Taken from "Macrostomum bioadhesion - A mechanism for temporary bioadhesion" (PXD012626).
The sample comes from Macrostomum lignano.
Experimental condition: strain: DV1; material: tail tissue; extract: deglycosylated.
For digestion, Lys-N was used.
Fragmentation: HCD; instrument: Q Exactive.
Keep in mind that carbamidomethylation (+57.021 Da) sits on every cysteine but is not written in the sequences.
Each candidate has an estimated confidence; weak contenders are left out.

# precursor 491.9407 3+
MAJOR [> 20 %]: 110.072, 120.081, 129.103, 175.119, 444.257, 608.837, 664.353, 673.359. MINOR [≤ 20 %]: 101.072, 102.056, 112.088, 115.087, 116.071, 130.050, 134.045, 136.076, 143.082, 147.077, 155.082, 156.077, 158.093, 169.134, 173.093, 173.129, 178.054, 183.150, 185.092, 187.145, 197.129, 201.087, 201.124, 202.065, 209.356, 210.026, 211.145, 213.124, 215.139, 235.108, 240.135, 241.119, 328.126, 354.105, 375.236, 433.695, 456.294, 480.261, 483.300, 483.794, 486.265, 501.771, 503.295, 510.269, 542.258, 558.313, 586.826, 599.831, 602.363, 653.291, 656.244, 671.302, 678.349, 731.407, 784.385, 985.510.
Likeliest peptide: KETLDREVQSLR (99%)
Chemical formula: C61H108N20O22
Calculated monoisotopic mass: 1472.7947 Da
Precursor mass error: +3.8 ppm
Intensity explained: 49%
Backbone bonds with an ion: 10 of 11
Matched peaks: 101.072: Imm-Q, 102.056: Imm-E, 112.088: Imm-R-NH3, 158.093: y1-NH3, 173.129: int(SL-CO), 175.119: y1, 187.145: int(TL-CO), 197.129: int(TL-H2O), 201.124: int(SL), 215.139: int(TL), 240.135: b2-H2O, 241.119: b2-NH3, 375.236: y3, 444.257: y7²⁺, 486.265: b8²⁺, 501.771: y8²⁺, 503.295: y4, 558.313: y9²⁺, 599.831: y10-H2O²⁺, 602.363: y5, 608.837: y10²⁺, 664.353: y11-H2O²⁺, 673.359: y11²⁺, 731.407: y6, 985.510: y8-NH3